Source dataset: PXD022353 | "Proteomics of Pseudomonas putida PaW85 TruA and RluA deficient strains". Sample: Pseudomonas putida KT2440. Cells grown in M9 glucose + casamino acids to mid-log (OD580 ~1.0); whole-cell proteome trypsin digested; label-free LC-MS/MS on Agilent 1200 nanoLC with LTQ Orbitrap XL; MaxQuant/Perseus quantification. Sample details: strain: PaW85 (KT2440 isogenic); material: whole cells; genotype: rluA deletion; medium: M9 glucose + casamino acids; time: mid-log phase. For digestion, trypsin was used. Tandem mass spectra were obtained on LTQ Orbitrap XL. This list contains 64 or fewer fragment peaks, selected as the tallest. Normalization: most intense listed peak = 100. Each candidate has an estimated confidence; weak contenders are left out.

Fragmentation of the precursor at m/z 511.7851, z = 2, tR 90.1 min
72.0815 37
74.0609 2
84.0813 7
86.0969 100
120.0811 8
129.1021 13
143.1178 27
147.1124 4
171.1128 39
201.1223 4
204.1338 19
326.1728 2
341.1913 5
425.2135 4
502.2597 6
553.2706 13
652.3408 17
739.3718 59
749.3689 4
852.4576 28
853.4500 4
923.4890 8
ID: VAISVQSYR, probability 99%
Mods: none
Bond coverage: 6 of 8
Taxon: Pseudomonas putida
Order taken from the database: S7-R9
Ions assigned:
| m/z | ion |
|---|---|
| 425.2135 | y3 |
| 553.2706 | y4 |
| 652.3408 | y5 |
| 739.3718 | y6 |
| 852.4576 | y7 |
| 923.4890 | y8 |
| 171.1128 | b2 |
| 143.1178 | a2 |
| 201.1223 | IS internal |
| 72.0815 | immonium V |
| 86.0969 | immonium L/I |